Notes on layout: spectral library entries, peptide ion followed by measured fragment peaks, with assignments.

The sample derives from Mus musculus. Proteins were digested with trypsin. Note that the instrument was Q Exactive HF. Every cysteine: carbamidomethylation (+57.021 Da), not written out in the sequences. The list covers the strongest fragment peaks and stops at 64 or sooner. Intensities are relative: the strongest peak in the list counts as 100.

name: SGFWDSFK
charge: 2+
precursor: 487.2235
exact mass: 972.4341
"m/e","Abundance","Annotation"
"104.053","1.84",""
"117.066","8.34","a2"
"120.081","100.00","Imm-F"
"129.102","13.01","y1-H2O"
"130.087","9.67","y1-NH3"
"136.076","3.23",""
"145.061","5.86","b2"
"146.060","1.15",""
"147.113","15.27","y1"
"148.060","3.09",""
"159.092","17.99","Imm-W"
"170.060","1.43",""
"174.055","1.56",""
"175.087","8.29",""
"175.120","5.46",""
"177.101","5.87",""
"178.054","1.47",""
"185.165","2.03",""
"187.097","2.76",""
"199.180","4.33",""
"201.066","2.60",""
"201.124","1.66",""
"205.102","2.37",""
"207.114","3.71","int SF-CO"
"227.175","3.14",""
"235.107","1.64","int SF"
"259.123","2.56",""
"261.143","1.57",""
"263.143","3.36",""
"265.164","7.06",""
"274.118","2.01","b3-H2O"
"285.088","2.46",""
"285.158","1.73",""
"294.181","10.89","y2"
"306.160","4.27","int FW-CO"
"332.126","1.70",""
"334.154","3.90","int FW"
"354.110","2.14",""
"371.132","3.12",""
"381.213","18.01","y3"
"389.144","5.52","int WDS"
"478.229","2.89","y4-H2O"
"479.220","2.59",""
"490.208","1.06",""
"496.240","17.85","y4"
"500.284","1.08",""
"643.390","5.57",""
"662.402","2.12",""
"665.295","1.24","y5-NH3"
"682.322","20.28","y5"
"829.391","1.27","y6"
"886.420","1.50",""
Probability correct: 99%

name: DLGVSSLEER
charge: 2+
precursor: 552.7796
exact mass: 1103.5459
"m/e","Abundance","Annotation"
"101.071","2.00",""
"110.072","7.28",""
"120.081","18.86",""
"129.102","20.53",""
"130.050","1.93",""
"130.086","3.80",""
"136.076","11.54",""
"141.102","6.58",""
"147.113","6.19",""
"148.060","5.83",""
"156.102","5.36",""
"157.134","11.36",""
"166.061","4.83",""
"171.113","2.37","int LG"
"173.129","6.40",""
"175.119","21.01","y1"
"177.103","4.20",""
"178.053","52.88",""
"181.097","1.97",""
"183.113","7.83",""
"185.128","6.30",""
"185.165","47.80",""
"187.144","4.21",""
"197.129","4.97",""
"201.123","100.00","a2"
"207.125","4.36",""
"210.025","16.33",""
"213.160","21.91",""
"215.147","3.22",""
"216.097","4.04",""
"226.119","4.27",""
"229.118","36.33","b2"
"235.119","39.70",""
"244.165","5.98",""
"251.150","4.15",""
"260.197","5.15",""
"270.145","4.56",""
"274.118","4.73",""
"284.197","10.77",""
"286.140","34.20","b3"
"292.129","4.29",""
"302.112","3.99",""
"304.161","19.75","y2"
"315.177","5.18",""
"348.203","7.60",""
"350.144","2.00",""
"397.254","5.15",""
"398.162","1.97",""
"433.204","1.89","y3"
"449.211","1.84",""
"494.309","54.93",""
"546.288","3.46","y4"
"562.297","1.88",""
"627.363","2.36",""
"633.324","19.02","y5"
"702.342","8.76","y6-H2O"
"708.398","2.46",""
"720.352","77.78","y6"
"819.417","6.38","y7"
"820.434","2.07",""
"821.483","2.46",""
"859.417","1.96","y8-NH3"
"876.442","64.16","y8"
"892.519","3.27",""
Probability correct: 99%

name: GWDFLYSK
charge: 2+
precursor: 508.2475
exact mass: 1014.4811
"m/e","Abundance","Annotation"
"103.039","7.08",""
"110.072","5.10",""
"111.045","5.00",""
"119.082","23.07",""
"121.084","12.17",""
"129.102","39.60","y1-H2O"
"130.065","28.39",""
"130.087","17.30","y1-NH3"
"133.086","50.54",""
"136.076","29.76","Imm-Y"
"137.060","4.75",""
"147.113","35.21","y1"
"148.061","15.99",""
"155.070","4.60",""
"159.092","33.94","Imm-W"
"162.058","5.48",""
"170.060","14.27",""
"171.092","5.24",""
"175.119","33.79",""
"178.053","7.34",""
"183.113","13.20",""
"185.166","5.68",""
"187.087","70.61",""
"187.105","4.34",""
"195.076","6.85",""
"197.129","8.00",""
"199.087","13.31",""
"199.180","4.82",""
"201.124","16.25",""
"210.027","4.45",""
"216.114","95.07","a2"
"216.136","10.91","y2-H2O"
"219.150","13.46",""
"230.114","35.45",""
"233.165","19.68",""
"234.145","48.56","y2"
"235.108","49.51",""
"239.154","84.57",""
"242.077","4.57",""
"242.149","4.29",""
"244.108","28.86","b2"
"249.158","5.85",""
"256.144","5.76",""
"263.103","66.41",""
"263.154","100.00",""
"359.136","5.36","b3"
"370.244","4.46",""
"376.186","16.54","int DFL"
"379.196","7.36","y3-H2O"
"397.208","47.29","y3"
"399.237","9.54",""
"487.298","16.24",""
"501.782","5.16",""
"510.285","19.80","y4"
"511.279","4.90",""
"562.888","5.73",""
"573.353","30.22",""
"584.226","4.82",""
"657.371","5.18",""
"672.423","22.09",""
"673.398","10.50",""
"674.384","6.57",""
"770.442","7.93",""
"785.503","35.11",""
Probability correct: 99%

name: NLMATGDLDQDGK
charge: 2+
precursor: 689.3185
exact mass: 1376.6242
"m/e","Abundance","Annotation"
"102.056","2.75",""
"104.053","18.39","Imm-M"
"110.072","6.43",""
"120.081","12.25",""
"129.103","14.94","y1-H2O"
"136.076","9.28",""
"147.113","6.14","y1"
"148.061","10.82",""
"155.118","8.69",""
"169.135","3.15",""
"173.093","3.25","int AT"
"175.091","3.01",""
"175.119","23.80",""
"178.053","4.92",""
"183.113","16.68",""
"200.139","100.00","a2"
"201.124","5.45","int DL-CO"
"204.134","13.87","y2"
"209.103","6.85",""
"210.026","8.02",""
"215.150","8.54",""
"223.108","3.67",""
"228.135","29.58","b2"
"229.119","6.58","int DL"
"244.093","3.68","int DQ"
"247.144","6.38",""
"259.092","3.13",""
"271.178","11.58",""
"274.103","6.60","int TGD"
"288.202","6.27",""
"300.138","3.11",""
"304.166","16.56",""
"305.179","2.86",""
"319.160","6.75","y3"
"322.187","26.35",""
"326.110","5.95",""
"340.150","3.07",""
"342.145","3.53","b3-NH3"
"359.175","21.94","b3"
"369.250","3.33",""
"375.240","8.18",""
"403.235","3.36",""
"411.198","2.89",""
"421.208","3.54",""
"427.267","2.92",""
"429.207","8.13","y4-H2O"
"430.192","16.97","y4-NH3"
"447.221","11.17","y4"
"562.246","13.57","y5"
"655.396","2.78",""
"657.318","3.06","y6-H2O"
"673.406","3.42",""
"675.330","12.16","y6"
"678.328","3.93",""
"735.343","3.91",""
"832.389","15.93",""
"847.377","10.17","y8"
"848.390","3.15",""
"889.419","17.18",""
"930.405","2.82","y9-H2O"
"948.432","16.35","y9"
"1019.463","9.99","y10"
"1020.480","3.61",""
"1150.501","4.79","y11"
Probability correct: 99%